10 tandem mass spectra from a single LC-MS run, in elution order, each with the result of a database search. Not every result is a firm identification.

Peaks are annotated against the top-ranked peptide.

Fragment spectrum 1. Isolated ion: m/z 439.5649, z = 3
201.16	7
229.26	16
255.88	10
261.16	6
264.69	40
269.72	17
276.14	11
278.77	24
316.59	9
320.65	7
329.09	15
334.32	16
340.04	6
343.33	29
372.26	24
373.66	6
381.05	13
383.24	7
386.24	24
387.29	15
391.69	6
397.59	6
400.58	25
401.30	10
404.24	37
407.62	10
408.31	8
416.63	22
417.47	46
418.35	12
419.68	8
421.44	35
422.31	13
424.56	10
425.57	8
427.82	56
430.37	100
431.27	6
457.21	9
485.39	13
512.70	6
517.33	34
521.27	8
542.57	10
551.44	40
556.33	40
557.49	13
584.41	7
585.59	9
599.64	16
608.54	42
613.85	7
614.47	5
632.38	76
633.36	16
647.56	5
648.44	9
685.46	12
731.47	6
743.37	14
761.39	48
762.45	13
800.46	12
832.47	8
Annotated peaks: y2 = 276.14; y3 = 404.24; y4 = 517.33; y5 = 632.38; y6 = 761.39; y7 = 832.47; y7^2 = 416.63; y9^2 = 551.44; y10^2 = 608.54; b3 = 372.26; b4 = 485.39; b5 = 556.33; b5^2 = 278.77; b6 = 685.46; b6^2 = 343.33; b7 = 800.46; b8^2 = 457.21; b9^2 = 521.27; y3-H2O = 386.24; b5-H2O^2 = 269.72; b6-H2O^2 = 334.32; b7-H2O^2 = 391.69; b5 13C = 557.49; y5 13C = 633.36; y6 13C = 762.45
Candidates, best first:
1) TNRLAEDIQEK, almost certain, 99%
Chemical formula: C54H93N17O21 | Theoretical neutral mass: 1315.6732 Da | Intensity explained: 50% | Taxon: Bacillus subtilis

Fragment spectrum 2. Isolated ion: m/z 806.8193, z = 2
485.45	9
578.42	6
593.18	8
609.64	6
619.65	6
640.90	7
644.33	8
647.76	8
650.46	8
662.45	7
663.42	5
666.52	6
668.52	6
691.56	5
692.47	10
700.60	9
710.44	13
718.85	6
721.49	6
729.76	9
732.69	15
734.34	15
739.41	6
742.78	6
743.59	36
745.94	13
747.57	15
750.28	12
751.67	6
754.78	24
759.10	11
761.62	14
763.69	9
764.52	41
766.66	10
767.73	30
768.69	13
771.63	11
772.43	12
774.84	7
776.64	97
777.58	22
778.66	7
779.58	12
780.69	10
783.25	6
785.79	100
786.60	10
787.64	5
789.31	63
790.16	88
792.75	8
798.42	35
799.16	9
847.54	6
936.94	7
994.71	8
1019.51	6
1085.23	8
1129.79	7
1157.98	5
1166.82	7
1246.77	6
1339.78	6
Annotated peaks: none
Candidates, best first: not identified

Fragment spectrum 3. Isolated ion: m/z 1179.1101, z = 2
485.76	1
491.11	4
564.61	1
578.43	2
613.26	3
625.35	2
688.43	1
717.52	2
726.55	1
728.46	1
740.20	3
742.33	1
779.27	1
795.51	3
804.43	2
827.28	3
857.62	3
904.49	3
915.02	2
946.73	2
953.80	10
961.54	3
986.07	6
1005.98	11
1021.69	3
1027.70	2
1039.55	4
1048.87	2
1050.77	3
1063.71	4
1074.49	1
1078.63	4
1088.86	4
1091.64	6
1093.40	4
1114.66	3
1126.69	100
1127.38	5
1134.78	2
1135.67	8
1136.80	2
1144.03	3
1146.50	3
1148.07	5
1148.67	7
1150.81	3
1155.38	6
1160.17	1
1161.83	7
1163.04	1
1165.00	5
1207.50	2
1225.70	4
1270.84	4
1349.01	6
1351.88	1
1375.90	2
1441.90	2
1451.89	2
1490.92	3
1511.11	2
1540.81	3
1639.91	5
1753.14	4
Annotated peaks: none
Candidates, best first: no reliable match

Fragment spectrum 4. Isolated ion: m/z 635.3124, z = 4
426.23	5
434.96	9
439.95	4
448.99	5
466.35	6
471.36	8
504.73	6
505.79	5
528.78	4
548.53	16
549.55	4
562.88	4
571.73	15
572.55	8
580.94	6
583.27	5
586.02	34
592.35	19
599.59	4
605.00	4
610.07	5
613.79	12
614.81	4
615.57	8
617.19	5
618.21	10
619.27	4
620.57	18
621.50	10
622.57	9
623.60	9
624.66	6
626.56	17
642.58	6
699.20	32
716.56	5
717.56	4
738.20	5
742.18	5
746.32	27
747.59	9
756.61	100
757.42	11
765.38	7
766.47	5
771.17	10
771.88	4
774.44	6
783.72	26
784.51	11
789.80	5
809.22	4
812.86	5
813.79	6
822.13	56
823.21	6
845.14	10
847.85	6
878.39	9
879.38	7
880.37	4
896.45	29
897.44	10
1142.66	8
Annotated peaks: y11^2 = 642.58; y12^2 = 699.20; y13^2 = 756.61; y14^2 = 822.13; y14^3 = 548.53; y20^3 = 771.17; b8 = 896.45; b10 = 1142.66; b10^2 = 571.73; y13-H2O^2 = 747.59; b5-NH3 = 592.35; y10^2 or y15^3 = 586.02; b8-H2O or y15^2 = 878.39; b8 13C = 897.44
Candidates, best first:
1) NLDHESSLMDIINDHSSVDRLK, almost certain, 99%
Chemical formula: C105H172N32O39S | Theoretical neutral mass: 2537.2180 Da | Intensity explained: 49% | Taxon: Bacillus subtilis

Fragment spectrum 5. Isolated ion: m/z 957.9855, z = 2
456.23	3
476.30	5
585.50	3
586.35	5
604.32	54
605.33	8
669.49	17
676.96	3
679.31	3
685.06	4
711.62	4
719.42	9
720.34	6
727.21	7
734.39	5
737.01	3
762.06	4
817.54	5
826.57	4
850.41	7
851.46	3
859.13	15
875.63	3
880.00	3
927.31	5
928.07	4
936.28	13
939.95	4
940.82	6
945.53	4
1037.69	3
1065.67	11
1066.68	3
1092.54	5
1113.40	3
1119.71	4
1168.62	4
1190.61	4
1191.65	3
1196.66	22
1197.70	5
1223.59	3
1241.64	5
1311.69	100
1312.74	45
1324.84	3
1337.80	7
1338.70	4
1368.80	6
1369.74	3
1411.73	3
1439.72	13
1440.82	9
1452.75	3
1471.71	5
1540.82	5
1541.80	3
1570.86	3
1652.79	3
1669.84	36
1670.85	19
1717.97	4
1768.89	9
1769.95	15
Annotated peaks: y4 = 476.30; y6 = 604.32; y7 = 719.42; y8 = 850.41; y10 = 1119.71; y11 = 1190.61; y12 = 1337.80; y12^2 = 669.49; y13 = 1452.75; y15^2 = 859.13; b9 = 1065.67; b10 = 1196.66; b11 = 1311.69; b12 = 1368.80; b13 = 1439.72; b14 = 1540.82; b15 = 1669.84; b16 = 1768.89; y6-H2O = 586.35; y9-H2O = 945.53; b15-NH3 = 1652.79; a9 = 1037.69; a10 = 1168.62; a13 = 1411.73; y6 13C = 605.33; y7 13C = 720.34; y8 13C = 851.46; b9 13C = 1066.68; y11 13C = 1191.65; b10 13C = 1197.70; b11 13C = 1312.74; y12 13C = 1338.70; b12 13C = 1369.74; b13 13C = 1440.82; b14 13C = 1541.80; b15 13C = 1670.85
Candidates, best first:
1) VVTYDFARLMDGATEVK, almost certain, 99%
Chemical formula: C85H135N21O27S | Theoretical neutral mass: 1913.9557 Da | Intensity explained: 78% | Taxon: Bacillus subtilis

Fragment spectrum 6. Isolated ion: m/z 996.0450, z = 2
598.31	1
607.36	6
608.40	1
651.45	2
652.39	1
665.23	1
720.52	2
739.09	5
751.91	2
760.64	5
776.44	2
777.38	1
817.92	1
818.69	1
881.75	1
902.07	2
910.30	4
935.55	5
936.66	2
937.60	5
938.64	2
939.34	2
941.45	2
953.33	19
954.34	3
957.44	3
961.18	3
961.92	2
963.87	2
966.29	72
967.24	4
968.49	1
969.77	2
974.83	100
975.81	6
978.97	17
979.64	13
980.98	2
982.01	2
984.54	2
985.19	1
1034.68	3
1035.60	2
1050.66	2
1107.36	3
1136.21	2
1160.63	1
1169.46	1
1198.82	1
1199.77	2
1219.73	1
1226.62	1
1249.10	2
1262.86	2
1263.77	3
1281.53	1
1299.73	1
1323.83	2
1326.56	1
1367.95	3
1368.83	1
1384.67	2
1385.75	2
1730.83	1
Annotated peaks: none
Candidates, best first: none found

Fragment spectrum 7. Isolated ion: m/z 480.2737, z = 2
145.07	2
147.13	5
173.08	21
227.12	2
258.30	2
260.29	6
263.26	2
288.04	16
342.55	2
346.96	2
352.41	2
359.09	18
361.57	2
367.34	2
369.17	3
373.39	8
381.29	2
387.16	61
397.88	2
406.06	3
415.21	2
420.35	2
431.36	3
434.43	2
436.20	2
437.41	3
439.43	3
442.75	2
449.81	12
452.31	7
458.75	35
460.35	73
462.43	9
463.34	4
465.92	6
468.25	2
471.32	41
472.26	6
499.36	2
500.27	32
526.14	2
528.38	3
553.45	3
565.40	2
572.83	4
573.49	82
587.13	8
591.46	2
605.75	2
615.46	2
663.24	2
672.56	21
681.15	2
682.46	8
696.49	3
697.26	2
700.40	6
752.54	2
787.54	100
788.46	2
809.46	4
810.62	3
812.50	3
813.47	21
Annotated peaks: y1 = 147.13; y2 = 260.29; y4 = 460.35; y5 = 573.49; b4 = 387.16; b5 = 500.27; b7 = 700.40; b8 = 813.47; y8-H2O = 812.50; b4-H2O = 369.17; b7-H2O = 682.46; a3 = 288.04; a4 = 359.09; precursor-H2O^2 = 471.32
Candidates, best first:
1) EGEALISIK, about even, 50%

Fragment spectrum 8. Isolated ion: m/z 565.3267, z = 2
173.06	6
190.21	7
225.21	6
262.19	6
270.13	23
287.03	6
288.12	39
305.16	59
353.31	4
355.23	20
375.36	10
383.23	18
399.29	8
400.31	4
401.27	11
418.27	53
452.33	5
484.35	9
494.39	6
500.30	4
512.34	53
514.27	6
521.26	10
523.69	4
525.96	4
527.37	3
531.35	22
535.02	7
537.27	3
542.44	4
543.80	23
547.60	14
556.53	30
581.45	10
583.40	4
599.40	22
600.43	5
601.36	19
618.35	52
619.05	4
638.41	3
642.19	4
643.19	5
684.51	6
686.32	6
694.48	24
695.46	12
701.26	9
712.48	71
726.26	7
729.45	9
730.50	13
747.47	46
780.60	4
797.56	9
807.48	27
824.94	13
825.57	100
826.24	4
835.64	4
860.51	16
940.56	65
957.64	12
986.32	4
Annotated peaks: none
Candidates, best first: no peptide assigned

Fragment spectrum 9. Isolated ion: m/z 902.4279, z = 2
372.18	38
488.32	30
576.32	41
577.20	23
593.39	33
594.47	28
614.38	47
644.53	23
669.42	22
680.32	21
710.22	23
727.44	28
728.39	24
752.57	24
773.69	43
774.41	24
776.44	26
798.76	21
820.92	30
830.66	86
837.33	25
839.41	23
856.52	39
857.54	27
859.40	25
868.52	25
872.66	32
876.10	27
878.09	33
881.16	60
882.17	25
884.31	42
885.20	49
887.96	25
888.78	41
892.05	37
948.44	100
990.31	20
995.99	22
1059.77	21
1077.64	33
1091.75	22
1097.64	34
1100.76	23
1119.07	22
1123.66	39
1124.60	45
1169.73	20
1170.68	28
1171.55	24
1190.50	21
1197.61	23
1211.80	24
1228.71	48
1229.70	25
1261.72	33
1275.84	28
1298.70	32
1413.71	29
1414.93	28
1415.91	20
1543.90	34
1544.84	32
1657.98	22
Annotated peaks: none
Candidates, best first: unknown

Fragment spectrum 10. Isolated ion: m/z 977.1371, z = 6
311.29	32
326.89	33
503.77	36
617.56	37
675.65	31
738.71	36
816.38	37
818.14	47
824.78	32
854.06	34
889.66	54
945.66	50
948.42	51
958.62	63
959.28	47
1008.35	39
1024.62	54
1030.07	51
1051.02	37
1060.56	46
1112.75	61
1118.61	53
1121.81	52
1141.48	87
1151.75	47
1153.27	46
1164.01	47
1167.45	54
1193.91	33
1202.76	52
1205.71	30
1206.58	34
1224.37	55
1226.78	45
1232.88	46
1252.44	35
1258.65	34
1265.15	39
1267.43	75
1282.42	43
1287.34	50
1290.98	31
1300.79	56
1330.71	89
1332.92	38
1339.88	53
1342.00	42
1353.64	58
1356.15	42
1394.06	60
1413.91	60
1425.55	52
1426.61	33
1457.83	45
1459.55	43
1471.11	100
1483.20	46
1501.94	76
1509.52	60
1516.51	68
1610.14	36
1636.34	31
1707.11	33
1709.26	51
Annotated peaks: none
Candidates, best first: unassigned

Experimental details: Sample species: Bacillus subtilis subsp. subtilis str. 168. Sample details: strain: 168 trp+; material: cells; extract: Lys-C digest; method: LTQ Orbitrap Elite, CID. Tandem mass spectra were obtained by CID. Expect fragment mass errors of up to 0.5 m/z.